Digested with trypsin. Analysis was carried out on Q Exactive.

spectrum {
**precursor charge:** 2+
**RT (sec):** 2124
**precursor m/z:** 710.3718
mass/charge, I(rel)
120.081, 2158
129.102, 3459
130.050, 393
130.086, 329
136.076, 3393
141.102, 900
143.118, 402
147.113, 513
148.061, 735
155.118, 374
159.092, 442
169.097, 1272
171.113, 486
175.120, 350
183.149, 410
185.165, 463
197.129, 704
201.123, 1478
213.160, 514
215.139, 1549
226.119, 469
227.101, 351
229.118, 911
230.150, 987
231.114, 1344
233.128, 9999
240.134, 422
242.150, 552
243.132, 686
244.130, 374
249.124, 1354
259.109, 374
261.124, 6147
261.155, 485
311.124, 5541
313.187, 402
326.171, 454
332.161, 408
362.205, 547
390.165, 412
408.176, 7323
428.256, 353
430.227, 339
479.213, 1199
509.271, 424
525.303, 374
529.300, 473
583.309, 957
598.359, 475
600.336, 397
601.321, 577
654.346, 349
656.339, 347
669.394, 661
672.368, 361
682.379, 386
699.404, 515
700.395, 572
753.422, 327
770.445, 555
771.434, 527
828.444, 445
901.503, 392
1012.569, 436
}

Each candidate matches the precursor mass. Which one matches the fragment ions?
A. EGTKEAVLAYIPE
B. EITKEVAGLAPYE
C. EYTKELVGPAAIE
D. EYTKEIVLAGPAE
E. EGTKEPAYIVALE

The answer is EITKEVAGLAPYE, option B. Matches (b and y ions) = 2 for A, 10 for B, 2 for C, 2 for D and 1 for E.

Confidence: very strong
Matched peaks: y(1) at 148.061, y(2) at 311.124, y(3) at 408.176, y(4) at 479.213, b(2) at 243.132, b(5) at 601.321, b(6) at 700.395, b(7) at 771.434, b(8) at 828.444, b(10) at 1012.569, y(1)-H2O at 130.050, y(3)-H2O at 390.165, b(3)-H2O at 326.171, b(5)-H2O at 583.309, b(6)-H2O at 682.379, b(7)-H2O at 753.422, a(2) at 215.139, int. AGL at 242.150, int. AGLA at 313.187, int. APY at 332.161, imm(Y) at 136.076